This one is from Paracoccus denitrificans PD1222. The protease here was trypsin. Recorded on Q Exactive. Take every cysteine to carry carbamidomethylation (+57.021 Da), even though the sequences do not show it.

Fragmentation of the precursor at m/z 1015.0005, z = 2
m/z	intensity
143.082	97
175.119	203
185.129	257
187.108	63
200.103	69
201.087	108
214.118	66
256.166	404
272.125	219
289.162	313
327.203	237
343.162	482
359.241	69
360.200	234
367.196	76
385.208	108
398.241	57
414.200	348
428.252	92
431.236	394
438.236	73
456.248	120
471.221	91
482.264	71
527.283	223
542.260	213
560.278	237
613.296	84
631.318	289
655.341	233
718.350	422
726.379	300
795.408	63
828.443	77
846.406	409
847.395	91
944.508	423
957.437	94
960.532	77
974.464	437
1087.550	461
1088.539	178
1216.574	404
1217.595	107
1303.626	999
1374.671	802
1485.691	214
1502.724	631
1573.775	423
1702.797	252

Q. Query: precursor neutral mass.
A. Mass (neutral) 2027.986 Da, computed as (m/z − 1.00728) × 2.

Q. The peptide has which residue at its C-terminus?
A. R = arginine.

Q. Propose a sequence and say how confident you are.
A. IAAAEAQASELQQSAEAANR
Reliability: 99%
Could also be: none

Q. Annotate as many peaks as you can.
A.
143.082,int(AA)
175.119,y1
185.129,b2
200.103,int(AQ)
201.087,int(AE)
214.118,int(AAA)
256.166,b3
272.125,int(AAE)
289.162,y2
327.203,b4
343.162,int(AAAE)
360.200,y3
428.252,a5
431.236,y4
438.236,b5-H2O
456.248,b5
527.283,b6
560.278,y5
631.318,y6
655.341,b7
718.350,y7
726.379,b8
795.408,b9-H2O
846.406,y8
957.437,y9-NH3
974.464,y9
1087.550,y10
1303.626,y12
1374.671,y13
1485.691,y14-NH3
1502.724,y14
1702.797,y16

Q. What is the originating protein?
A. Phage tail protein (Pden_1996, A1B3J4), residues 346 to 365.